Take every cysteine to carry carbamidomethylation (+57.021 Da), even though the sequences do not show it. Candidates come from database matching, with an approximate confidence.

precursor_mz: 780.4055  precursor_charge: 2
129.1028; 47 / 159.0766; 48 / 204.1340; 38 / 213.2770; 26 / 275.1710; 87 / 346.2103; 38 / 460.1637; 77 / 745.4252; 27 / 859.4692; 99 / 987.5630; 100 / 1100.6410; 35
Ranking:
- SAADDIKNAAEKAAGK: 99%
PTMs: none
Monoisotopic mass: 1558.7951 Da
Precursor error: +0.9 ppm
Share of listed intensity explained: 96%
Precursor neutral mass: 1558.796 Da
Identified fragments: y2 (204.1340) | y3 (275.1710) | y4 (346.2103) | y8 (745.4252) | y9 (859.4692) | y10 (987.5630) | y11 (1100.6410) | b2 (159.0766) | b5 (460.1637) | y1-H2O (129.1028)

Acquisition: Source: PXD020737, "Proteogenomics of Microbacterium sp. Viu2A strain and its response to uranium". Sample from Microbacterium sp. Recorded for this sample: strain: Viu2A. enzyme=trypsin. Measured on Q Exactive HF.